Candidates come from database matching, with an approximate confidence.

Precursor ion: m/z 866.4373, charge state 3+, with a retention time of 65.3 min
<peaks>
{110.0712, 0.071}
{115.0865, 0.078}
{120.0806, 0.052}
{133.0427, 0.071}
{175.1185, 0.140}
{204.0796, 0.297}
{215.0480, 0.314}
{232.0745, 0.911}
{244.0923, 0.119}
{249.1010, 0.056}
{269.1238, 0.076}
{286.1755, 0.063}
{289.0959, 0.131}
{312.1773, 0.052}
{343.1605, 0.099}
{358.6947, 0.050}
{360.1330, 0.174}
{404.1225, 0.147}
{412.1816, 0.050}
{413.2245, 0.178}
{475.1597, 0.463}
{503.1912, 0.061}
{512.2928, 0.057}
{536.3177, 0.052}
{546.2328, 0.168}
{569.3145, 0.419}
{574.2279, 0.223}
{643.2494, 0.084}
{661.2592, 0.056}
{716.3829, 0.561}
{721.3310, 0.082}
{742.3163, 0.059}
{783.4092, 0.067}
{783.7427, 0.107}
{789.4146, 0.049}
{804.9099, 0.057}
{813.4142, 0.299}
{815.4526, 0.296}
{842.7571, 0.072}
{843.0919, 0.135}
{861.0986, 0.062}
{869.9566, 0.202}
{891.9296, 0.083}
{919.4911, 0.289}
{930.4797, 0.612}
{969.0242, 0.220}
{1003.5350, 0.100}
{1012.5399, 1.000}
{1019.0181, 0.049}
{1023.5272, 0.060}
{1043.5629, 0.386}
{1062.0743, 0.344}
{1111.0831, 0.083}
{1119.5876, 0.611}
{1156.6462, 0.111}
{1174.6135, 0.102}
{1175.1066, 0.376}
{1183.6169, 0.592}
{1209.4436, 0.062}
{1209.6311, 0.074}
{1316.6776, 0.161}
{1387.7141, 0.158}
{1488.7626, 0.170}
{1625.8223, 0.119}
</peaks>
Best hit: AC(+57.02)QDVSVVIHTAC(+57.02)IIDVFGVTHR (99%)
Mods: carbamidomethylation on C2 and carbamidomethylation on C13; Elemental formula: C112H181N33O34S2; Theoretical neutral mass: 2596.2890 Da; Error: +0.4 ppm; Backbone bonds with an ion: 22 of 22; Residues whose order the peaks leave open: none
Interpreted peaks: H immonium 110.07; F immonium 120.08; C(cam) immonium 133.04; y1+ 175.12; a2+ 204.08; b2+ 232.07; internal QD 244.09; internal VSV 286.18; internal C(+57.02)Q 289.10; y2+ 312.18; internal QDV 343.16; y6++ 358.69; b3+ 360.13; internal C(+57.02)QD 404.12; y3+ 413.22; b4+ 475.16; internal C(+57.02)QDV 503.19; y4+ 512.29; a5+ 546.23; y5+ 569.31; b5+ 574.23; b6-H2O+ 643.25; b6+ 661.26; y6+ 716.38; b13++ 721.33; b7-H2O+ 742.32; y21+++ 789.41; y14++ 813.41; y7+ 815.45; y22+++ 842.76; y22+++ isotope 843.09; y15++ 869.96; b16++ 891.93; y16++ 919.49; y8+ 930.48; y17++ 969.02; y18-H2O++ 1003.54; y18++ 1012.54; y9+ 1043.56; y19++ 1062.07; y20-NH3++ 1111.08; y20++ 1119.59; y10+ 1156.65; y21-H2O++ 1174.61; y21-NH3++ 1175.11; y21++ 1183.62; y11+ 1316.68; y12+ 1387.71; y13+ 1488.76; y14+ 1625.82

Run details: Sampled organism(s): Homo sapiens. The sample: clinical group: histologically normal; time: adult; material: adrenal gland; extract: SDS-PAGE gel protein fractionation; method: gel fractionation, LTQ Orbitrap Velos; fraction: 23. Peptides were produced with trypsin as the protease. Which fragmentation method? HCD.